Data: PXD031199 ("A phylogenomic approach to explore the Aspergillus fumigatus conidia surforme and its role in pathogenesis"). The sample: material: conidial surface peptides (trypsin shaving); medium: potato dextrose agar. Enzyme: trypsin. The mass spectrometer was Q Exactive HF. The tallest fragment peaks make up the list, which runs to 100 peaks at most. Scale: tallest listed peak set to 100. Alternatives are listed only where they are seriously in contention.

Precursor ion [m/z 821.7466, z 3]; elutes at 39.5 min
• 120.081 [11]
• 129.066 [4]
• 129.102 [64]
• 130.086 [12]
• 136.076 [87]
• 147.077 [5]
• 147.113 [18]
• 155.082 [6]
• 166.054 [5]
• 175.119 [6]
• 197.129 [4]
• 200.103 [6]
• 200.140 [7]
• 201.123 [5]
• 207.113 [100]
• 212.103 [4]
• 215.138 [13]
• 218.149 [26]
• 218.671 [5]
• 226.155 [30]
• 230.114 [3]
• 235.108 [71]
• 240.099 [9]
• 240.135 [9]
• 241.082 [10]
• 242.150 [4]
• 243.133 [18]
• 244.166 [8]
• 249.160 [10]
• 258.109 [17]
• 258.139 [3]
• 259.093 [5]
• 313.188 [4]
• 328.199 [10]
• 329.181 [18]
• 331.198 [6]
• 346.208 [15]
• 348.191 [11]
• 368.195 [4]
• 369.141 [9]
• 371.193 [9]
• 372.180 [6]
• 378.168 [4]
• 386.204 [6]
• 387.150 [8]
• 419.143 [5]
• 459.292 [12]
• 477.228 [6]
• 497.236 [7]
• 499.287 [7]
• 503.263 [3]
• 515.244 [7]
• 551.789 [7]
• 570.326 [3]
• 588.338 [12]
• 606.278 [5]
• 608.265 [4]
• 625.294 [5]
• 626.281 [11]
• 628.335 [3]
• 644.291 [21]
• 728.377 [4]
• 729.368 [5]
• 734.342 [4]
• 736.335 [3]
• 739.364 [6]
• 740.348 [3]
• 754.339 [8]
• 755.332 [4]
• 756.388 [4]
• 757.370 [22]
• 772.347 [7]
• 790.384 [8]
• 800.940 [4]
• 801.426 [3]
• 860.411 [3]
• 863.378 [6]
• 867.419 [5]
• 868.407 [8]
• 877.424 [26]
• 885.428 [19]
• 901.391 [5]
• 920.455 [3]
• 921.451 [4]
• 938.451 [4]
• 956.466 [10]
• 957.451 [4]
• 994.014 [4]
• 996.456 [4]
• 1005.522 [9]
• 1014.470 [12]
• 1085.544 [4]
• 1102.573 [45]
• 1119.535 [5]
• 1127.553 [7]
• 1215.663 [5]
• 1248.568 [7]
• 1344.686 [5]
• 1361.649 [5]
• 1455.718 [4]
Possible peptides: {"AYIEEQEKQELPKSSDEIQAK": "high"}
Elemental formula: C106H171N27O40; Monoisotopic mass: 2462.2177 Da; Error: +0.1 ppm; Cleavages seen: 17 of 20; Observed mass: 2462.218 Da; Residues the ladder does not order: A1-Y2, K8-Q9, S15-D16
Annotation: a2 = 207.11, immonium Y = 136.08, b2 = 235.11, y1-H2O = 129.10, y10 = 1102.57, internal-PK = 226.16, y8 = 877.42, y2 = 218.15, internal-PKSSDE = 644.29, internal-IE = 243.13, y1 = 147.11, y3-NH3 = 329.18, internal-EQ = 258.11, y3 = 346.21, internal-IE-CO = 215.14, y5 = 588.34, y4 = 459.29, y1-NH3 = 130.09, b3 = 348.19, y3-H2O = 328.20, internal-EE-H2O = 241.08, y9 = 1005.52, internal-QEL = 371.19, internal-EEQ-H2O = 369.14, internal-EQ-H2O = 240.10, y7 = 790.38, internal-EEQ = 387.15, internal-EQEK = 515.24, y2-H2O = 200.14, b10 = 1248.57, y10++ = 551.79, internal-KQEL = 499.29, internal-QEK = 386.20, b7 = 863.38, b4 = 477.23, internal-QA = 200.10, y2-NH3 = 201.12, internal-EE = 259.09, b9 = 1119.54, internal-SSDE = 419.14, b11 = 1361.65, y11 = 1215.66, y12 = 1344.69, b5 = 606.28, y13-NH3 = 1455.72, internal-IQ = 242.15, b6 = 734.34, y13-NH3++ = 728.38, y10-NH3 = 1085.54, y14++ = 800.94, internal-QEK-H2O = 368.20, y17++ = 994.01, b16++ = 938.45, internal-PKS = 313.19, y5-H2O = 570.33, y8-NH3 = 860.41, y9++ = 503.26, internal-EQ-CO = 230.11